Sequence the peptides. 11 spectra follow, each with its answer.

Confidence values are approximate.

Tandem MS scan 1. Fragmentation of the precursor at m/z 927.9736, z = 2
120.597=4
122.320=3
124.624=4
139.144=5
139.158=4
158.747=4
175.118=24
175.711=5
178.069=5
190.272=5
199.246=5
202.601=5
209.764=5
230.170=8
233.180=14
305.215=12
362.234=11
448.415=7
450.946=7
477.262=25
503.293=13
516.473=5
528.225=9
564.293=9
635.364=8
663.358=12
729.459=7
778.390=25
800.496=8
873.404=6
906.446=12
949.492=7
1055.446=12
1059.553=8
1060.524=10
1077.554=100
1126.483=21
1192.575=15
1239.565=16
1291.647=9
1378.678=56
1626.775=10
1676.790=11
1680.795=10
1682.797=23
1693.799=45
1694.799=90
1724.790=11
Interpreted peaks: 175.118 is y1; 503.293 is y4; 729.459 is y6; 800.496 is y7; 949.492 is y8; 1077.554 is y9; 1192.575 is y10; 1291.647 is y11; 1378.678 is y12; 362.234 is b1; 477.262 is b2; 564.293 is b3; 663.358 is b4; 778.390 is b5; 906.446 is b6; 1055.446 is b7; 1126.483 is b8; 1239.565 is b9; 1060.524 is y9-NH3; 635.364 is a4; 305.215 is tag ion
Best match: [+304.2071]-GDSVDQC[+45.9877]ALIQSIR
Match confidence: fairly high, 90%
Source protein: Collagen alpha-3(VI) chain (Col6a3, E9PWQ3) | Protein positions: 2368-2381 | Observed mass: 1853.933 Da

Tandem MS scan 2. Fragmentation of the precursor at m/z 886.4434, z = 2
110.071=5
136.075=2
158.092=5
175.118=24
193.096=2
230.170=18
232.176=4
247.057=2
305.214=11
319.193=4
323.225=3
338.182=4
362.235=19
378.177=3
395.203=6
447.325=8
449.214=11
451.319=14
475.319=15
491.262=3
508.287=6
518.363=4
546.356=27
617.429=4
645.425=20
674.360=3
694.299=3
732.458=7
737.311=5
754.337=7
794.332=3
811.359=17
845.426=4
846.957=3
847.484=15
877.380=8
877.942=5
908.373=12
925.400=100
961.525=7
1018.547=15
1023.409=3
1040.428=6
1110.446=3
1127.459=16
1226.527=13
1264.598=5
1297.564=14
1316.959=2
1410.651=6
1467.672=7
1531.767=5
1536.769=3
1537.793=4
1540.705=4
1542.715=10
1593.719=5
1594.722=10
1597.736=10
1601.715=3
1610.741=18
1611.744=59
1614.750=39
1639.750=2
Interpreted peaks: 175.118 is y1; 338.182 is y2; 395.203 is y3; 508.287 is y4; 754.337 is y6; 811.359 is y7; 925.400 is y8; 1040.428 is y9; 1127.459 is y10; 1226.527 is y11; 1297.564 is y12; 1410.651 is y13; 362.235 is b1; 475.319 is b2; 546.356 is b3; 645.425 is b4; 732.458 is b5; 847.484 is b6; 961.525 is b7; 1018.547 is b8; 1264.598 is b10; 158.092 is y1-NH3; 378.177 is y3-NH3; 491.262 is y4-NH3; 737.311 is y6-NH3; 794.332 is y7-NH3; 908.373 is y8-NH3; 1023.409 is y9-NH3; 447.325 is a2; 518.363 is a3; 617.429 is a4; 247.057 is int(PC[+45.9877]); 136.075 is immonium Y; 305.214 is tag ion
Best match: [+304.2071]-GLAVSDNGPC[+45.9877]LGYR
Match confidence: fairly high, 90%
Source protein: Long-chain-fatty-acid--CoA ligase 5 (Acsl5, Q8JZR0) | Protein positions: 84-97 | Observed mass: 1770.872 Da

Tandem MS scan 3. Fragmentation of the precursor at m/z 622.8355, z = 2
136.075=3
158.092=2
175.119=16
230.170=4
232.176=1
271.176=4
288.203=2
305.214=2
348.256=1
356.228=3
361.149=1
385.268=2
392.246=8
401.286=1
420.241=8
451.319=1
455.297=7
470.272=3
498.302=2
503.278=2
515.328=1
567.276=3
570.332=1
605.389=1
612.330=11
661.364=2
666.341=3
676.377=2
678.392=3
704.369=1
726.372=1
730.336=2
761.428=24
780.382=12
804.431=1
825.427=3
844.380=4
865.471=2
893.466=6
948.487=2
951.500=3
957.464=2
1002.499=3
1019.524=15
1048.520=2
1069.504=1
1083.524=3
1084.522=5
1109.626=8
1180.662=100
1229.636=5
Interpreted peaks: 175.119 is y1; 288.203 is y2; 401.286 is y3; 515.328 is y4; 678.392 is y5; 825.427 is y6; 420.241 is b1; 567.276 is b2; 730.336 is b3; 844.380 is b4; 957.464 is b5; 158.092 is y1-NH3; 271.176 is y2-NH3; 498.302 is y4-NH3; 661.364 is y5-NH3; 761.428 is y6-CH4SO; 503.278 is b2-CH4SO; 666.341 is b3-CH4SO; 780.382 is b4-CH4SO; 893.466 is b5-CH4SO; 392.246 is a1; 136.075 is immonium Y; 305.214 is tag ion
Best match: (+304.21)-DM(+15.99)YNIIR
Match confidence: high, 99%
Elemental formula: C48[13C]7H90N12[15N]2O16S | Calculated mass: 1243.6555 Da | Explained intensity: 37% | Bond coverage: 6 of 6 | Source protein: Holocytochrome c-type synthase (Hccs, P53702) | Protein positions: 150-156 | Observed mass: 1243.656 Da | Order not fixed by the main ion series: none

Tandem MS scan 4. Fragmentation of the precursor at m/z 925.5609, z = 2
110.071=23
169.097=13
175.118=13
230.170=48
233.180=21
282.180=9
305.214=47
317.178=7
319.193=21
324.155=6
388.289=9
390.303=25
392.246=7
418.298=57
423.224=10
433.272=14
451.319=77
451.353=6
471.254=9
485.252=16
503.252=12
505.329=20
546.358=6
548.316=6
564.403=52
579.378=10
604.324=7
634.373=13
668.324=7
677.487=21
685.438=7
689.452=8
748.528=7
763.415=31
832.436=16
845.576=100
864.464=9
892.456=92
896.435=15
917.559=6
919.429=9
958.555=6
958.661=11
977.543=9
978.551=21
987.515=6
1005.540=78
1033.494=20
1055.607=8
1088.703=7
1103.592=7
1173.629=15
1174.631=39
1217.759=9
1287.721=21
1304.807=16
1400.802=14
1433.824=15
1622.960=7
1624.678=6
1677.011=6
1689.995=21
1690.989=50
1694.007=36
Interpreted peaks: 451.319 is y1; 564.403 is y2; 677.487 is y3; 748.528 is y4; 845.576 is y5; 958.661 is y6; 418.298 is b1; 505.329 is b2; 634.373 is b3; 763.415 is b4; 892.456 is b5; 1005.540 is b6; 1173.629 is b8; 390.303 is a1; 864.464 is a5; 977.543 is a6; 169.097 is int(PA); 282.180 is int(LPA); 305.214 is tag ion
Best match: (+304.21)-LSEEELPAILK(+304.21)
Match confidence: high, 99%
Elemental formula: C72[13C]14H146N14[15N]4O25 | Calculated mass: 1849.1058 Da | Explained intensity: 52% | Bond coverage: 10 of 10 | Observed mass: 1849.107 Da | Order not fixed by the main ion series: none

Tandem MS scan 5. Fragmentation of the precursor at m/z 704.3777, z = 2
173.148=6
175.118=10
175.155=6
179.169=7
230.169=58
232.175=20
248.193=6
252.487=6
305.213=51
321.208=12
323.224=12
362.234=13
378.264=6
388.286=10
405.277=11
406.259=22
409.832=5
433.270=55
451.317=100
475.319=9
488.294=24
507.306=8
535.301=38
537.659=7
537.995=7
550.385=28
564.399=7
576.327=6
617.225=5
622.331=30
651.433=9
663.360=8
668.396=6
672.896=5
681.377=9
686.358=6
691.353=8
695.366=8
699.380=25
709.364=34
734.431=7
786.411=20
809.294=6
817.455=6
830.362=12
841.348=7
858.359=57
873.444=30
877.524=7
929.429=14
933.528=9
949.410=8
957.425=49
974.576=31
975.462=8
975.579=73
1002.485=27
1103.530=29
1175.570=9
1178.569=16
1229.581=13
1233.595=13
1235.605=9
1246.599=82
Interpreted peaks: 451.317 is y1; 550.385 is y2; 699.380 is y3; 786.411 is y4; 873.444 is y5; 1002.485 is y6; 406.259 is b1; 535.301 is b2; 622.331 is b3; 709.364 is b4; 858.359 is b5; 957.425 is b6; 691.353 is b4-H2O; 378.264 is a1; 507.306 is a2; 830.362 is a5; 929.429 is a6; 695.366 is p-H2O(2+); 305.213 is tag ion
Best match: [+304.2071]-TESSC[+45.9877]VK[+304.2071]
Match confidence: fairly high, 90%
Source protein: E3 ubiquitin-protein ligase TRIP12 (Trip12, G5E870) | Protein positions: 152-158 | Observed mass: 1406.741 Da

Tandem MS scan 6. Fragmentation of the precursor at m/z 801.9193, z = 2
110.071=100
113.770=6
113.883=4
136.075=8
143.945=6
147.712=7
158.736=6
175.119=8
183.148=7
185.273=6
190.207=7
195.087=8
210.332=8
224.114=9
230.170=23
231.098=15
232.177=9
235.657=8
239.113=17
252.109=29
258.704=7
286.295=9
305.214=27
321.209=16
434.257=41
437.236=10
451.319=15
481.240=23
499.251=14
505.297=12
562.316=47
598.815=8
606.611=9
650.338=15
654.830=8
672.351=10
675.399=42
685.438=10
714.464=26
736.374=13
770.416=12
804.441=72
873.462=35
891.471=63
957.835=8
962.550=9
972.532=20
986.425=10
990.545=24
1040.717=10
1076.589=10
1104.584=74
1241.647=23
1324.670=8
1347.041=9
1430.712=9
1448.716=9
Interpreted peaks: 499.251 is y4; 434.257 is b1; 505.297 is b2; 562.316 is b3; 675.399 is b4; 804.441 is b5; 891.471 is b6; 990.545 is b7; 1104.584 is b8; 1241.647 is b9; 736.374 is b11(2+); 481.240 is y4-H2O; 873.462 is b6-H2O; 972.532 is b7-H2O; 1324.670 is b10-H2O; 962.550 is a7; 1076.589 is a8; 224.114 is int(NH-CO); 231.098 is int(TE); 239.113 is int(HT); 252.109 is int(NH); 110.071 is immonium H; 305.214 is tag ion
Best match: (+304.21)-EAGIESVNHTEL
Match confidence: high, 99%
Elemental formula: C62[13C]7H112N16[15N]2O25 | Calculated mass: 1601.8222 Da | Explained intensity: 69% | Bond coverage: 10 of 11 | Observed mass: 1601.824 Da | Order not fixed by the main ion series: T10-E11

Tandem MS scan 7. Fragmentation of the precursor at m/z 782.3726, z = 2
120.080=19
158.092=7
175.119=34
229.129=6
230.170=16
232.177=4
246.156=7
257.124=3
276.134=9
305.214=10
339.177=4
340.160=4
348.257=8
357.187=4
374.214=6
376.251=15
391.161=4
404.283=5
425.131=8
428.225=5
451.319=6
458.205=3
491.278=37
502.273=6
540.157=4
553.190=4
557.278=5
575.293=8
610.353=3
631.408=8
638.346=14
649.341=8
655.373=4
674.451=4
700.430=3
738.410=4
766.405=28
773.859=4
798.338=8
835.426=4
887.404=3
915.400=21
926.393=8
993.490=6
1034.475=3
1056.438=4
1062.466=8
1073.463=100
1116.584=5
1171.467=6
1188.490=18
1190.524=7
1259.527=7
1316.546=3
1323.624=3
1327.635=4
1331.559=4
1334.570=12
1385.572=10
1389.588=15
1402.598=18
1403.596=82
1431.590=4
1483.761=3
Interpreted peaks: 175.119 is y1; 246.156 is y2; 374.214 is y3; 502.273 is y4; 649.341 is y5; 798.338 is y6; 926.393 is y7; 1073.463 is y8; 1188.490 is y9; 376.251 is b1; 491.278 is b2; 638.346 is b3; 766.405 is b4; 915.400 is b5; 1062.466 is b6; 1190.524 is b7; 158.092 is y1-NH3; 229.129 is y2-NH3; 357.187 is y3-NH3; 391.161 is y6-NH3(2+); 1056.438 is y8-NH3; 1171.467 is y9-NH3; 348.257 is a1; 610.353 is a3; 738.410 is a4; 887.404 is a5; 1034.475 is a6; 773.859 is p-NH3(2+); 257.124 is int(QQ); 276.134 is int(FQ); 425.131 is int(FQC[+45.9877]); 540.157 is int(DFQC[+45.9877]); 553.190 is int(QC[+45.9877]FQ); 120.080 is immonium F; 305.214 is tag ion
Best match: [+304.2071]-ADFQC[+45.9877]FQQAR
Match confidence: fairly high, 90%
Observed mass: 1562.731 Da

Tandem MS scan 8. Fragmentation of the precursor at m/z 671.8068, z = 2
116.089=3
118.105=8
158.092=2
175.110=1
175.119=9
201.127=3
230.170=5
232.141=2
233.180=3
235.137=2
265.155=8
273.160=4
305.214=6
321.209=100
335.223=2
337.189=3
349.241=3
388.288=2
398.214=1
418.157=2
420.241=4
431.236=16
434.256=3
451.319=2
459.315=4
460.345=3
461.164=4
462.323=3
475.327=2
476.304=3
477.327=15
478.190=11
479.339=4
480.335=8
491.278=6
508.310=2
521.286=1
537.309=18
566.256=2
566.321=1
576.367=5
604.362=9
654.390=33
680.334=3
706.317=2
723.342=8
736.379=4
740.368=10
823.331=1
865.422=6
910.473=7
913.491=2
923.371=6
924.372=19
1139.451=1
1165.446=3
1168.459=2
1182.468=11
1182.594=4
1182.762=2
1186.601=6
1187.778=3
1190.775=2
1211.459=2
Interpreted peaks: 175.119 is y1; 232.141 is y2; 478.190 is y4; 923.371 is y8; 420.241 is b1; 521.286 is b2; 736.379 is b4; 865.422 is b5; 158.092 is y1-NH3; 461.164 is y4-NH3; 305.214 is tag ion
Best match: [+304.2071]-DTSQEPC[+45.9877]GR
Match confidence: fairly high, 90%
Source protein: Ankyrin-3 (Ank3, G5E8K5) | Protein positions: 1404-1412 | Observed mass: 1341.599 Da

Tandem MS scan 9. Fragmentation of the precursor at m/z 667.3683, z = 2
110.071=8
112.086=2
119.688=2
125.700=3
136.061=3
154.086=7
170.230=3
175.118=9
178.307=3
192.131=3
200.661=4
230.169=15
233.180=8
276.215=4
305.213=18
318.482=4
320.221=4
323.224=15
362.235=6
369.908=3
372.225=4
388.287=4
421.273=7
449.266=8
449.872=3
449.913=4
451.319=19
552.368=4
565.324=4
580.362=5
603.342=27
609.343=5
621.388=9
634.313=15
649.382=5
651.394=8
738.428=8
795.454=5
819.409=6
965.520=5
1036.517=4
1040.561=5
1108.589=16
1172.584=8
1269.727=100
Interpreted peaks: 451.319 is y1; 580.362 is y2; 651.394 is y3; 738.428 is y4; 362.235 is b1; 449.266 is b2; 819.409 is b6-CH4SO; 421.273 is a2; 305.213 is tag ion
Best match: (+304.21)-GSM(+15.99)SAEK(+304.21)
Match confidence: fairly high, 90%
Elemental formula: C43[13C]14H98N10[15N]4O19S | Calculated mass: 1332.7204 Da | Explained intensity: 21% | Bond coverage: 6 of 6 | Source protein: Endothelial cell-specific chemotaxis regulator (Ecscr, Q3TZW0) | Protein positions: 206-212 | Observed mass: 1332.722 Da | Order not fixed by the main ion series: none

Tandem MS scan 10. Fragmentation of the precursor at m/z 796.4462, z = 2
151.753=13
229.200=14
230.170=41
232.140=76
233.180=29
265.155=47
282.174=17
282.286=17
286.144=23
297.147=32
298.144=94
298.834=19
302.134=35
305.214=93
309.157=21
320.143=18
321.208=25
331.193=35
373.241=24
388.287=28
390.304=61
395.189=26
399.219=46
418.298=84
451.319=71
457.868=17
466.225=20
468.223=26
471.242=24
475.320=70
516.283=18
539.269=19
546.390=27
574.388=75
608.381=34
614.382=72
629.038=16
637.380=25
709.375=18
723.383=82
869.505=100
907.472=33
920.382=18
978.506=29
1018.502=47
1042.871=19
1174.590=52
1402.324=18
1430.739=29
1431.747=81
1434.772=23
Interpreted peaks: 451.319 is y1; 614.382 is y2; 869.505 is y5; 1018.502 is y6; 1174.590 is y8; 418.298 is b1; 475.320 is b2; 574.388 is b3; 723.383 is b4; 907.472 is b6; 978.506 is b7; 390.304 is a1; 546.390 is a3; 305.214 is tag ion
Best match: [+304.2071]-IGVC[+45.9877]PSAYK[+304.2071]
Match confidence: fairly high, 90%
Source protein: Prosaposin (Psap, Q61207) | Protein positions: 512-520 | Observed mass: 1590.878 Da

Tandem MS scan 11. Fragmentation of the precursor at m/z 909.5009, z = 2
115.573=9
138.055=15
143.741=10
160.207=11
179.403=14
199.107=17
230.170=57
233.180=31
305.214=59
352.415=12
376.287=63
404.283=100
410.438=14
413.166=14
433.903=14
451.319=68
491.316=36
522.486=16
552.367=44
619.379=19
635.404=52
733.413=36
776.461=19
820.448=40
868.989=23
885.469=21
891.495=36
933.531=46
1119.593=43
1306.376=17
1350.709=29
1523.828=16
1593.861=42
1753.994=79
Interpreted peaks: 451.319 is y1; 552.367 is y2; 885.469 is y5; 404.283 is b1; 491.316 is b2; 619.379 is b3; 733.413 is b4; 820.448 is b5; 933.531 is b6; 1119.593 is b8; 635.404 is y3-CH4SO; 1350.709 is y10-CH4SO; 376.287 is a1; 305.214 is tag ion
Best match: (+304.21)-VSQNSLGEM(+15.99)TK(+304.21)
Match confidence: high, 99%
Elemental formula: C64[13C]14H134N16[15N]4O26S | Calculated mass: 1816.9850 Da | Explained intensity: 58% | Bond coverage: 9 of 10 | Observed mass: 1816.987 Da | Order not fixed by the main ion series: G7-E8

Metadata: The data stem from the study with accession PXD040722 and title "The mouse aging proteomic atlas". This one is from Mus musculus. Tissue pulverised in liquid nitrogen; whole-tissue lysate in Laemmli buffer or low-soluble fraction after SDS/water washes; S-Trap trypsin digestion, TMT16plex labelling, high-pH RP fractionation; nano-LC C18 on Orbitrap Fusion Lumos, positive DDA. Cleavage enzyme: trypsin. Instrument of acquisition: Orbitrap Fusion Lumos.